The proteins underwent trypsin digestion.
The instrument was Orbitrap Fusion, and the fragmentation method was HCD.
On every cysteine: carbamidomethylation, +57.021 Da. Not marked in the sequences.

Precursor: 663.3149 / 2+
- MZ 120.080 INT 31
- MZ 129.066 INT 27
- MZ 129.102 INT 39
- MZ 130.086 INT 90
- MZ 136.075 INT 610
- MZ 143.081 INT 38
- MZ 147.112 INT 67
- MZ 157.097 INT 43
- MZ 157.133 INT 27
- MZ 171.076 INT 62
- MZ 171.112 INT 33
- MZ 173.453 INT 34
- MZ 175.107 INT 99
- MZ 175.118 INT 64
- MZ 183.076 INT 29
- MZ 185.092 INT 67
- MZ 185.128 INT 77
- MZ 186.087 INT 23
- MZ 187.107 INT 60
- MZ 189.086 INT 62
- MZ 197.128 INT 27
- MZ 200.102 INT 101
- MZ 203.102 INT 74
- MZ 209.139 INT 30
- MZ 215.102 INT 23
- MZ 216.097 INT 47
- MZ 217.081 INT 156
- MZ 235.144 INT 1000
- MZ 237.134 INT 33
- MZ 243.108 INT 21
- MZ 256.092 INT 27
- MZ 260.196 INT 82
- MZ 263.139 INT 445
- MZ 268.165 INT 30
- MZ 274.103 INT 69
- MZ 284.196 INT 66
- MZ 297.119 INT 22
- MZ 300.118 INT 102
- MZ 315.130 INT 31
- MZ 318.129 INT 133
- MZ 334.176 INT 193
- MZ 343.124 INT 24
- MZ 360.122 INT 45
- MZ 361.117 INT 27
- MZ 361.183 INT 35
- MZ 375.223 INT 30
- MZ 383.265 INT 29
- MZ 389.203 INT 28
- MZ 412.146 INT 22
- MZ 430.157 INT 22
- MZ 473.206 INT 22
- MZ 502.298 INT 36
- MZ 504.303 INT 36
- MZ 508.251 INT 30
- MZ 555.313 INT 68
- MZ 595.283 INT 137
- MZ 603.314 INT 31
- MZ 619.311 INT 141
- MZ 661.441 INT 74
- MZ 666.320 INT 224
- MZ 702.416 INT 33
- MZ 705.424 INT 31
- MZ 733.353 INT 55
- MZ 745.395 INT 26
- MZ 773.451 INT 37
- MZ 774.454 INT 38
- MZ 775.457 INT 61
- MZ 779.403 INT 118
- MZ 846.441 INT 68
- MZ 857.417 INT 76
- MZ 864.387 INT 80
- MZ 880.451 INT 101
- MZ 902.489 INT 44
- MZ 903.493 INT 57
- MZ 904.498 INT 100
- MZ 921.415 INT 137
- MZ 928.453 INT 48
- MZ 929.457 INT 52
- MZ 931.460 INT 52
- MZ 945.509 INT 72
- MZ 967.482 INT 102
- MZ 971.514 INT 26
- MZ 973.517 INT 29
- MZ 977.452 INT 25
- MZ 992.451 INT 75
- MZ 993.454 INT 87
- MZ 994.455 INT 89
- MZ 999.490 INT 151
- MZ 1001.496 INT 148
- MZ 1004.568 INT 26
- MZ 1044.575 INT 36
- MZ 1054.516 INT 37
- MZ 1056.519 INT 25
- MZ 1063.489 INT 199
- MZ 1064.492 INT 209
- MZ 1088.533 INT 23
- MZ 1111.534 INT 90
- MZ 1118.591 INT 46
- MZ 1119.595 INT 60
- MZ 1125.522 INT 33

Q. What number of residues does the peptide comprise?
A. 12 residues long.

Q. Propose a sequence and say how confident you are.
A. YVAAGMNPM[Oxidation]DLK
ID confidence: 0.99

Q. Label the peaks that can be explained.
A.
a2	235.144
imm(Y)	136.075
b2	263.139
y10 isotope	1064.492
y10	1063.489
b3	334.176
y10-CH4SO	999.490
y5	619.311
y8	921.415
int AAG	200.102
y1-NH3	130.086
y9 2nd isotope	994.455
y9 isotope	993.454
y2	260.196
y7	864.387
y8-CH4SO	857.417
y9	992.451
y5-CH4SO	555.313
y1	147.112
y6	733.353
y9-CH4SO isotope	929.457
y9-CH4SO	928.453
int PM[Oxidation]D	360.122
y1-H2O	129.102
y3	375.223
int PM[Oxidation]DL	473.206

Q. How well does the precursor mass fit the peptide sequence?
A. Theoretical m/z = 663.3150, thus error = -0.2 ppm.

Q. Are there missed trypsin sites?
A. No missed cleavages.

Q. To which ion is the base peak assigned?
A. mz=235.144; ion=a2; description=the first 2 residues (YV), charge 1+, minus CO

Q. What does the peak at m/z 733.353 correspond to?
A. What appears at m/z 733.353 is y6, namely the last 6 residues (NPMDLK), charge 1+.